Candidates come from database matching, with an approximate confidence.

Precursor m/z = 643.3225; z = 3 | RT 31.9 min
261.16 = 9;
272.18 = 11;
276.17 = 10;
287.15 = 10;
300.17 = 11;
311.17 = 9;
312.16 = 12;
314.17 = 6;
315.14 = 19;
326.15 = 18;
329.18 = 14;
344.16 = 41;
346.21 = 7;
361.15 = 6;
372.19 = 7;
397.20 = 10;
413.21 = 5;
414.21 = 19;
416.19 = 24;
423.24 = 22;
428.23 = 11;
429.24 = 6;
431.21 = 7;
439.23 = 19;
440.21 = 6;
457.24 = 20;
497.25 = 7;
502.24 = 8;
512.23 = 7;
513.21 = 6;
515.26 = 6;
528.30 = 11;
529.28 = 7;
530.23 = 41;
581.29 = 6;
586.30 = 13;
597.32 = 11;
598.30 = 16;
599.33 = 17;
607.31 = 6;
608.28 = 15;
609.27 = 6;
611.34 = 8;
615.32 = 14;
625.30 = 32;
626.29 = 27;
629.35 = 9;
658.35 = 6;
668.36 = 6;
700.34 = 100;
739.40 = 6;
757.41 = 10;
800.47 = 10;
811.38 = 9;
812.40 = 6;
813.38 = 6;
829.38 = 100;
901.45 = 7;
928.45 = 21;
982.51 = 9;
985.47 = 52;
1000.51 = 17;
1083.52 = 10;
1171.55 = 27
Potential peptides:
1. VVDTLTQWGVEGGYFTR	0.99
Molecular formula: C88H130N22O27
Monoisotopic mass: 1926.9476 Da
Explained intensity: 51%
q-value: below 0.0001
Protein: Vitamin B12-dependent ribonucleotide reductase (MXAN_2925, Q1D887)
Taxon: Myxococcus xanthus
Precursor neutral mass: 1926.946 Da
What each peak is:
276.17 y(2)
423.24 y(3)
586.30 y(4)
700.34 y(6)
829.38 y(7)
928.45 y(8)
985.47 y(9)
1171.55 y(10)
314.17 b(3)
528.30 b(5)
629.35 b(6)
757.41 b(7)
1000.51 b(9)
625.30 y(5)-H2O
811.38 y(7)-H2O
611.34 b(6)-H2O
739.40 b(7)-H2O
982.51 b(9)-H2O
287.15 internal-QW-CO
315.14 internal-QW
416.19 internal-TQW
431.21 internal-DTLT

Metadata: Origin (species): Myxococcus xanthus DK 1622. Recorded for this sample: strain: DK1622 background; material: cells. Peptides were produced with trypsin as the protease. The mass spectrometer used was Orbitrap Exploris 480, with HCD as the fragmentation method.